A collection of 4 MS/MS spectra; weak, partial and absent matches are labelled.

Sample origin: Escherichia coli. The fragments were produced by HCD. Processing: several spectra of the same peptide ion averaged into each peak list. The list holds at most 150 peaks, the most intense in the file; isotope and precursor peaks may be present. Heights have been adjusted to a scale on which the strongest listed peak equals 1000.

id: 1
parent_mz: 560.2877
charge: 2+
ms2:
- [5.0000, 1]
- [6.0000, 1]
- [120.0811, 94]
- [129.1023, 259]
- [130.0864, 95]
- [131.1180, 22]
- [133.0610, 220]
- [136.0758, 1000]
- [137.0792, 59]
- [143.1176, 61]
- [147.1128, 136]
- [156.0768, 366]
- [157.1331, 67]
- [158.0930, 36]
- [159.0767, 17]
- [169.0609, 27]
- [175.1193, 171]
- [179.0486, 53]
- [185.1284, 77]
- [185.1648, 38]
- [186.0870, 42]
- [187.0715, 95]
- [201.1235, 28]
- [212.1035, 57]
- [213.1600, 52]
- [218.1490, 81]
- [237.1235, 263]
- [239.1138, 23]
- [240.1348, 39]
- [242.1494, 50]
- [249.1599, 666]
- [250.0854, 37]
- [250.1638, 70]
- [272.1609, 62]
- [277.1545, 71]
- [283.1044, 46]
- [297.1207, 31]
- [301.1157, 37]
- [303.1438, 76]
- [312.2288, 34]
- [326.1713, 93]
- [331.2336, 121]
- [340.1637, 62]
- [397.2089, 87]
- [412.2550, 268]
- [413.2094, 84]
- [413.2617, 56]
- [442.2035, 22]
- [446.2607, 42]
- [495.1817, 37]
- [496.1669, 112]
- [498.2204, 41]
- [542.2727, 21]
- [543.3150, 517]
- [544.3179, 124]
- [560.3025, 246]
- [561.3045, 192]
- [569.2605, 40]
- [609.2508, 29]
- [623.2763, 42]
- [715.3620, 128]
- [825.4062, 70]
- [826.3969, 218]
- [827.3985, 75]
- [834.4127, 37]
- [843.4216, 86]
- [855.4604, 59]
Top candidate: YIQGDPDLAK, 99%
Modifications: none
Explained intensity: 59%
Species: Escherichia coli
Order not shown by the fragments: Y1-I2, G4-D5
Assigned peaks: 147.1128 is y1 | 218.1490 is y2 | 331.2336 is y3 | 446.2607 is y4 | 543.3150 is y5 | 272.1609 is y5 2+ | 715.3620 is y7 | 843.4216 is y8 | 277.1545 is b2 | 129.1023 is y1-H2O | 130.0864 is y1-NH3 | 201.1235 is y2-NH3 | 825.4062 is y8-H2O | 826.3969 is y8-NH3 | 413.2094 is y8-H2O 2+ | 249.1599 is a2 | 157.1331 is internal LA-CO | 158.0930 is internal QG-CO | 185.1284 is internal LA | 186.0870 is internal QG | 242.1494 is internal IQ | 301.1157 is internal QGD | 326.1713 is internal PDL | 397.2089 is internal PDLA | 136.0758 is imm(Y) | 137.0792 is imm(Y) isotope | 250.1638 is a2 isotope | 544.3179 is y5 isotope | 827.3985 is y8-NH3 isotope

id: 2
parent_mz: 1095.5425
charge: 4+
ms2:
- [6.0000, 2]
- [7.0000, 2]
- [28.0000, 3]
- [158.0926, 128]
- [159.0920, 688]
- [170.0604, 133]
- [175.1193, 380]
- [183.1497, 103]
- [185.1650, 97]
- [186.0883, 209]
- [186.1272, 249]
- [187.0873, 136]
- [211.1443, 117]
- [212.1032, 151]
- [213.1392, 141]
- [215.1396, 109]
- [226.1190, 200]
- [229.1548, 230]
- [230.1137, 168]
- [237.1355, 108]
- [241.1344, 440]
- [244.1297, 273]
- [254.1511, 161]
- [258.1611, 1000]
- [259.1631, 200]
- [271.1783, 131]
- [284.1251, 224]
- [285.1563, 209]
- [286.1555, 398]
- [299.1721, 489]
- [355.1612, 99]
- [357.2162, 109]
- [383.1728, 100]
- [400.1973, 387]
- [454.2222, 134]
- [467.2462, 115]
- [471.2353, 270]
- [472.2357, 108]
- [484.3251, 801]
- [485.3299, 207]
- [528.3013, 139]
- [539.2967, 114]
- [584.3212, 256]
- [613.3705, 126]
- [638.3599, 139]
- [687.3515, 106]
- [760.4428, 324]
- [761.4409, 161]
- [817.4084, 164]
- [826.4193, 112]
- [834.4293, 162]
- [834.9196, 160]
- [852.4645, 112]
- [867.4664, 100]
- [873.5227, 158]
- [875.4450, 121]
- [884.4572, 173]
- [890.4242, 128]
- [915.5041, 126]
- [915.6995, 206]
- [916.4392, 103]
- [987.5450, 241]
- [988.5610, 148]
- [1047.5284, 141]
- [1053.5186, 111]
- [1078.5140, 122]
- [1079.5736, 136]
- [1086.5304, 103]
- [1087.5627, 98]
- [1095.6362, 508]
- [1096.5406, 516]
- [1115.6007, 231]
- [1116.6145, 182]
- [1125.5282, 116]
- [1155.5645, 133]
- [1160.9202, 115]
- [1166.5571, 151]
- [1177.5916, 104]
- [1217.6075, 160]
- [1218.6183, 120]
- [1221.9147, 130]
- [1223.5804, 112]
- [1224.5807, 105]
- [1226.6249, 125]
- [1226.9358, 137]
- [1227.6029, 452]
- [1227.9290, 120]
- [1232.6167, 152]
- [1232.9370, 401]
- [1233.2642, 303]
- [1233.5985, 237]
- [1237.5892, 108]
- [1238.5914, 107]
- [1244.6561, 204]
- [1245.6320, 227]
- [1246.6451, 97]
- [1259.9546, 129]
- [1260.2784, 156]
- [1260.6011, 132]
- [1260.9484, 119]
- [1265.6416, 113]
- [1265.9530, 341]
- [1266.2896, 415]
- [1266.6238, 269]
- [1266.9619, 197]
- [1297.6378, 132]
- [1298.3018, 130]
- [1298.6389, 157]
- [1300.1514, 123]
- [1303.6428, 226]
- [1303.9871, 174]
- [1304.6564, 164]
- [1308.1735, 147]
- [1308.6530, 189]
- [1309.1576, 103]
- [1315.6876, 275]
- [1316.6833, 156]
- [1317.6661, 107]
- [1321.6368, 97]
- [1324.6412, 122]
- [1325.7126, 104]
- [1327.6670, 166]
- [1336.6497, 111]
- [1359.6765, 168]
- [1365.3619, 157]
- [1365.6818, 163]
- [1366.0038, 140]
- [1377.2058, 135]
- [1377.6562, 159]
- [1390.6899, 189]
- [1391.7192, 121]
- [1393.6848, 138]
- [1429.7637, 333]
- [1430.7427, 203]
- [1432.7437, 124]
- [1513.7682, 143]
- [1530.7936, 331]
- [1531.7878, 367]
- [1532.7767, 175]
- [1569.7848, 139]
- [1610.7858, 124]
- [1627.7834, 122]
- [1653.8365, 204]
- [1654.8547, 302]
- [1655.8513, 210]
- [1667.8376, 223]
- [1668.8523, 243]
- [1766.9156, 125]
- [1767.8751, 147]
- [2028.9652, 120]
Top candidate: WVNALVSELNN[Deamidated]KEQHGSQWKFDVHTN[Deamidated]AEQNLFEPIVR, 40% / WVNALVSELN[Deamidated]NKEQHGSQWKFDVHTN[Deamidated]AEQNLFEPIVR, 35% / WVNALVSELN[Deamidated]N[Deamidated]KEQHGSQWKFDVHTNAEQNLFEPIVR, 10%
Assigned peaks under the best match: 175.1193 is y1 | 484.3251 is y4 | 613.3705 is y5 | 760.4428 is y6 | 873.5227 is y7 | 987.5450 is y8 | 1115.6007 is y9 | 1244.6561 is y10 | 1315.6876 is y11 | 1430.7427 is y12 | 1531.7878 is y13 | 834.9196 is y14 2+ | 1767.8751 is y15 | 884.4572 is y15 2+ | 1079.5736 is y18 2+ | 1308.6530 is y22 2+ | 1377.2058 is y23 2+ | 1569.7848 is y26 2+ | 1160.9202 is y29 3+ | 1232.9370 is y31 3+ | 1265.9530 is y32 3+ | 1303.6428 is y33 3+ | 1365.3619 is y35 3+ | 286.1555 is b2 | 400.1973 is b3 | 471.2353 is b4 | 584.3212 is b5 | 158.0926 is y1-NH3 | 1226.6249 is y10-H2O | 1513.7682 is y13-H2O | 826.4193 is y14-NH3 2+ | 875.4450 is y15-H2O 2+ | 1300.1514 is y22-NH3 2+ | 383.1728 is b3-NH3 | 454.2222 is b4-NH3 | 1223.5804 is b11-H2O | 1166.5571 is b20-H2O 2+ | 1297.6378 is b22-H2O 2+ | 258.1611 is a2 | 183.1497 is internal PI-CO | 186.0883 is internal NA | 211.1443 is internal PI | 237.1355 is internal VH | 244.1297 is internal N[Deamidated]K | 285.1563 is internal VNA | 299.1721 is internal NAL | 159.0920 is imm(W) | 259.1631 is a2 isotope | 472.2357 is b4 isotope | 485.3299 is y4 isotope | 761.4409 is y6 isotope | 988.5610 is y8 isotope | 1116.6145 is y9 isotope | 1224.5807 is b11-H2O isotope | 1233.2642 is y31 3+ isotope | 1233.5985 is y31 3+ 2nd isotope | 1266.2896 is y32 3+ isotope | 1266.6238 is y32 3+ 2nd isotope | 1266.9619 is y32 3+ 3rd isotope | 1303.9871 is y33 3+ isotope | 1309.1576 is y22 2+ isotope | 1316.6833 is y11 isotope | 1317.6661 is y11 2nd isotope | 1365.6818 is y35 3+ isotope | 1366.0038 is y35 3+ 2nd isotope | 1532.7767 is y13 isotope

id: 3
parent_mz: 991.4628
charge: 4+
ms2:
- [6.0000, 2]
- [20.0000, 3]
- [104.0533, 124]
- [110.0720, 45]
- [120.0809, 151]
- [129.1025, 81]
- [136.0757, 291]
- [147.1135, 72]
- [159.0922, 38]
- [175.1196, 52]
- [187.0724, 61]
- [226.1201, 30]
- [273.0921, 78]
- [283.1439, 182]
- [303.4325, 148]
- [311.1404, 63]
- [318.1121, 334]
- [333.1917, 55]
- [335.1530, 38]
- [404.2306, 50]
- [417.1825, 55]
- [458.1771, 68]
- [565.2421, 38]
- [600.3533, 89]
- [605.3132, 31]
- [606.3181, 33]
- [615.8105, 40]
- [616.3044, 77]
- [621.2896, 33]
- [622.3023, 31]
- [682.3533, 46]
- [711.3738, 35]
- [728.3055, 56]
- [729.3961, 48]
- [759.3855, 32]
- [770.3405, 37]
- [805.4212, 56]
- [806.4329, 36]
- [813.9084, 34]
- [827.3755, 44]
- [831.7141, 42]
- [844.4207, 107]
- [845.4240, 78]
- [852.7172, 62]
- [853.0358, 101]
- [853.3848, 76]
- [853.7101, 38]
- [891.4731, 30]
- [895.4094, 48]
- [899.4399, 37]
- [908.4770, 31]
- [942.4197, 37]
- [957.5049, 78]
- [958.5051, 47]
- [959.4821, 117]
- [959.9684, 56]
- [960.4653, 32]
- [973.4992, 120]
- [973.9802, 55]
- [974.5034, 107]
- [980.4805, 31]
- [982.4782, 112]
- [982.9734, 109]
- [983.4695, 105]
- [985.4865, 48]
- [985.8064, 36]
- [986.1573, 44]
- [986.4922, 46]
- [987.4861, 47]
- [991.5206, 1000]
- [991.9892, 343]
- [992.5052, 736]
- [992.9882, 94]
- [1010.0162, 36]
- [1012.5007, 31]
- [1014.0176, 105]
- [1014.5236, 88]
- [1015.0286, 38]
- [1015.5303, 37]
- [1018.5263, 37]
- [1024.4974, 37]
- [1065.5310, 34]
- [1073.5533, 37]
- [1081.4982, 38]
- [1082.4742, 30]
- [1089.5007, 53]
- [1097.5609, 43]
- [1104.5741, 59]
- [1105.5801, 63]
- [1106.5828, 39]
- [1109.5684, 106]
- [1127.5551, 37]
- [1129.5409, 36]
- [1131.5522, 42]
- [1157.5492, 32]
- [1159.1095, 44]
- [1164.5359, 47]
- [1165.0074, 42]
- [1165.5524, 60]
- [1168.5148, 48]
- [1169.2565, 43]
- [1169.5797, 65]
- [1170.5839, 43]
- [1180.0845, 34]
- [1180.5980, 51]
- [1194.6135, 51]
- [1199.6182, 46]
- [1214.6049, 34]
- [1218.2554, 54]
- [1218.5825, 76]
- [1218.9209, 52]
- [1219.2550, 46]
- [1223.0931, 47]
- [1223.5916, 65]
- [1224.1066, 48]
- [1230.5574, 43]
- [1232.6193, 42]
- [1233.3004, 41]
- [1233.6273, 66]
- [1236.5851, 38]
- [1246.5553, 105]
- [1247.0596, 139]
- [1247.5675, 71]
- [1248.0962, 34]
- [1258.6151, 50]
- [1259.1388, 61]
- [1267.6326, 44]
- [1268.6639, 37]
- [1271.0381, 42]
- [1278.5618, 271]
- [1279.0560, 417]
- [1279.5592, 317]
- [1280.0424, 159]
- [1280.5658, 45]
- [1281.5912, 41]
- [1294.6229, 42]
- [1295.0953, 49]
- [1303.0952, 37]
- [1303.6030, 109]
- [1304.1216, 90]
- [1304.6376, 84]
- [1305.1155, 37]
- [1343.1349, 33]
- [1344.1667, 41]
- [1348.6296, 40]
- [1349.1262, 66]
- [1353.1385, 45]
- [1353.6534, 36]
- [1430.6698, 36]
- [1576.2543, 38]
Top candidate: YFM[Oxidation]LN[Deamidated]KPQGYVC[Carbamidomethyl]STDDPDHPTVLYFLDEPVAWK, 85% / YFM[Oxidation]LNKPQ[Deamidated]GYVC[Carbamidomethyl]STDDPDHPTVLYFLDEPVAWK, 5%
Modifications: oxidation on M3, deamidation on N5 and carbamidomethylation on C12
Explained intensity: 27%
Species: Escherichia coli
Order not shown by the fragments: Y1-F2, N5-V11, S13-D16, P17-L23, P29-V30
Assigned peaks under the best match: 147.1135 is y1 | 333.1917 is y2 | 404.2306 is y3 | 600.3533 is y5 | 729.3961 is y6 | 844.4207 is y7 | 957.5049 is y8 | 1104.5741 is y9 | 1267.6326 is y10 | 1014.0176 is y17 2+ | 1223.0931 is y21 2+ | 1303.0952 is y22 2+ | 1131.5522 is y29 3+ | 1169.2565 is y30 3+ | 1218.2554 is y31 3+ | 311.1404 is b2 | 458.1771 is b3 | 1348.6296 is b23 2+ | 129.1025 is y1-H2O | 711.3738 is y6-H2O | 682.3533 is y11-NH3 2+ | 621.2896 is b10-H2O 2+ | 283.1439 is a2 | 104.0533 is imm(M) | 110.0720 is imm(H) | 120.0809 is imm(F) | 136.0757 is imm(Y) | 159.0922 is imm(W) | 845.4240 is y7 isotope | 958.5051 is y8 isotope | 1014.5236 is y17 2+ isotope | 1015.0286 is y17 2+ 2nd isotope | 1015.5303 is y17 2+ 3rd isotope | 1105.5801 is y9 isotope | 1106.5828 is y9 2nd isotope | 1169.5797 is y30 3+ isotope | 1218.5825 is y31 3+ isotope | 1218.9209 is y31 3+ 2nd isotope | 1219.2550 is y31 3+ 3rd isotope | 1223.5916 is y21 2+ isotope | 1224.1066 is y21 2+ 2nd isotope | 1303.6030 is y22 2+ isotope | 1304.1216 is y22 2+ 2nd isotope | 1304.6376 is y22 2+ 3rd isotope | 1349.1262 is b23 2+ isotope

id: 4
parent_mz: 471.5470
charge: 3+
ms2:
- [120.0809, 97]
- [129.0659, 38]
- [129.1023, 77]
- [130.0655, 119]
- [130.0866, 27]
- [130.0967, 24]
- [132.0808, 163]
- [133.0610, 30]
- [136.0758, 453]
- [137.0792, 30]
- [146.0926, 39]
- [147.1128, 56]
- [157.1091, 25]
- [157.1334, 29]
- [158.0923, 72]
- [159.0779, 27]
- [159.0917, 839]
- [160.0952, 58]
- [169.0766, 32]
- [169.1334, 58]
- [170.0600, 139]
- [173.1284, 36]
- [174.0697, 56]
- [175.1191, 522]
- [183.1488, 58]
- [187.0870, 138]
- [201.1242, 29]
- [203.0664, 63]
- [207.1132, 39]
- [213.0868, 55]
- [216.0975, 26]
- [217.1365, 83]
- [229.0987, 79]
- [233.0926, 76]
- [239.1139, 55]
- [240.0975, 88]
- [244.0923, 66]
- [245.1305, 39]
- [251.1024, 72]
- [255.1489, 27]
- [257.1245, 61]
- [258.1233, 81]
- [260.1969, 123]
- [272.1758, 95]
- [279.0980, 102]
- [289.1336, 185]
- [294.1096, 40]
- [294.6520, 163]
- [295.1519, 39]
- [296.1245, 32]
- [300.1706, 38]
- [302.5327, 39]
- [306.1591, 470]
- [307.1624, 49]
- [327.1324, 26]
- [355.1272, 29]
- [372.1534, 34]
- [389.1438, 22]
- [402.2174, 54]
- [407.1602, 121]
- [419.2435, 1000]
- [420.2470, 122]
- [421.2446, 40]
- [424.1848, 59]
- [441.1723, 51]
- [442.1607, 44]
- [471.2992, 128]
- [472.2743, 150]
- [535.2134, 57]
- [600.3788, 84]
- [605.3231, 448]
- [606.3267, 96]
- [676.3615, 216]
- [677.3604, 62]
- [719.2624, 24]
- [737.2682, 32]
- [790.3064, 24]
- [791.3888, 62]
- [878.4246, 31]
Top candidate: YDQQSDAWIMR, 99%
Modifications: none
Explained intensity: 71%
Species: Escherichia coli
Order not shown by the fragments: Y1-D2
Assigned peaks: 175.1191 is y1 | 306.1591 is y2 | 419.2435 is y3 | 605.3231 is y4 | 676.3615 is y5 | 791.3888 is y6 | 878.4246 is y7 | 279.0980 is b2 | 407.1602 is b3 | 535.2134 is b4 | 737.2682 is b6 | 157.1091 is y1-H2O | 158.0923 is y1-NH3 | 289.1336 is y2-NH3 | 402.2174 is y3-NH3 | 294.6520 is y4-NH3 2+ | 389.1438 is b3-H2O | 719.2624 is b6-H2O | 790.3064 is b7-H2O | 251.1024 is a2 | 203.0664 is internal SD | 216.0975 is internal QS | 217.1365 is internal IM-CO | 244.0923 is internal DQ | 245.1305 is internal IM | 257.1245 is internal QQ | 258.1233 is internal AW | 272.1758 is internal WI-CO | 300.1706 is internal WI | 372.1534 is internal DQQ | 136.0758 is imm(Y) | 159.0917 is imm(W) | 137.0792 is imm(Y) isotope | 160.0952 is imm(W) isotope | 295.1519 is y4-NH3 2+ isotope | 307.1624 is y2 isotope | 420.2470 is y3 isotope | 421.2446 is y3 2nd isotope | 606.3267 is y4 isotope | 677.3604 is y5 isotope